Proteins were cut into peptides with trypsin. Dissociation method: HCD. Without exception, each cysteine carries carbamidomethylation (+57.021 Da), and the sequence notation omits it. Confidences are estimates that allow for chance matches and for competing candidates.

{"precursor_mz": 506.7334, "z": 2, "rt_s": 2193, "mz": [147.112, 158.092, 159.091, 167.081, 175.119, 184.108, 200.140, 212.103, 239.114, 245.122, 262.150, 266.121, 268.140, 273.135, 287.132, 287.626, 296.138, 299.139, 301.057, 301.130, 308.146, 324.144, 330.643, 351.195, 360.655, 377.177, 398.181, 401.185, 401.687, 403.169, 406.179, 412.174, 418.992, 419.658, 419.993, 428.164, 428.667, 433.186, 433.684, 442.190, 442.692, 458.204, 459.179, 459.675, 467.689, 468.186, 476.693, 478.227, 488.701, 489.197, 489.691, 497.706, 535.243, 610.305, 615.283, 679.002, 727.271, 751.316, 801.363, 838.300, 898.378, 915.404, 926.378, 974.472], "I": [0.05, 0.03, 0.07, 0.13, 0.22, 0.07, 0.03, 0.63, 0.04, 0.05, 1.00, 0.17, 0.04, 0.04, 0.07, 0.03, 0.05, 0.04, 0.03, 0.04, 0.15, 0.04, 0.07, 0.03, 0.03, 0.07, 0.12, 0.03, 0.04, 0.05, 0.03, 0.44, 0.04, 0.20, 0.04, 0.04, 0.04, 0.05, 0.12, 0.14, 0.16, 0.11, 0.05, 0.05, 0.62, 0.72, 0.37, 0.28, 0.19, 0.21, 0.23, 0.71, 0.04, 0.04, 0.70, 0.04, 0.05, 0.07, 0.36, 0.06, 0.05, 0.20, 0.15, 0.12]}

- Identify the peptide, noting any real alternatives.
  PNWHTDSR
How sure: 0.99
Other contenders: nothing close

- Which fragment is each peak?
  y(2): 262.150
y(5): 615.283
b(2): 212.103
y(6): 801.363
y(4): 478.227
y(1): 175.119
y(7): 915.404
y(5)²⁺: 308.146
b(3): 398.181
y(7)²⁺: 458.204
imm W: 159.091
y(3): 377.177
b(6): 751.316
a(2): 184.108
y(7)-NH3: 898.378
y(2)-NH3: 245.122
internal-NW-CO: 273.135
internal-NW: 301.130
internal-WH: 324.144
y(5)-H2O²⁺: 299.139
internal-HT: 239.114
b(4): 535.243
y(6)²⁺: 401.185
y(1)-NH3: 158.092